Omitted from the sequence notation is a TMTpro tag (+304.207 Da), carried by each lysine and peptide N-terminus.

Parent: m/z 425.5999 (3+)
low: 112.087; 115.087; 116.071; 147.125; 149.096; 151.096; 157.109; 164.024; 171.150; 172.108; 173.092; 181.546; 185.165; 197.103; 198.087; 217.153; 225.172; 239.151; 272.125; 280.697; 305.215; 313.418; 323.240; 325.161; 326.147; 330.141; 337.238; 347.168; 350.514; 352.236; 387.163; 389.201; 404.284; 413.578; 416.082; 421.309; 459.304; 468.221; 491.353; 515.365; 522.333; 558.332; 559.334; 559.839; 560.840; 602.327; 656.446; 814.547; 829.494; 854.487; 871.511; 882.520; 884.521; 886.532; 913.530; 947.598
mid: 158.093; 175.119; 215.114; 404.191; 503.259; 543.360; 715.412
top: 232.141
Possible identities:
#1 VRLVVGDGR [99%]
PTMs: only the fixed ones
Elemental formula: C49[13C]7H100N16[15N]2O15
Calculated monoisotopic mass: 1273.7791 Da
Intensity explained: 69%
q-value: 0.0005
Observed mass: 1273.778 Da
Order not shown by the fragments: none
Explained peaks: 112.087 (imm R-NH3) | 157.109 (y1-H2O) | 158.093 (y1-NH3) | 175.119 (y1) | 215.114 (y2-NH3) | 232.141 (y2) | 272.125 (internal VGD) | 280.697 (b2 2+) | 305.215 (whole tag) | 330.141 (y3-NH3) | 337.238 (b3 2+) | 347.168 (y3) | 387.163 (y4-NH3) | 404.191 (y4) | 404.284 (b1) | 503.259 (y5) | 522.333 (b7 2+) | 543.360 (b2-NH3) | 602.327 (y6) | 656.446 (b3-NH3) | 715.412 (y7) | 854.487 (y8-NH3) | 871.511 (y8)

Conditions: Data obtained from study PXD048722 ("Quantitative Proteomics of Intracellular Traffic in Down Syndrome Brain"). The specimen is from Mus musculus. Experimental condition: strain: Ts65Dn x B6C3F1 offspring; material: cerebral cortex synaptic fraction; extract: Triton-insoluble synaptic fraction. Digestion of the proteins employed trypsin. Acquisition was done on Orbitrap Fusion.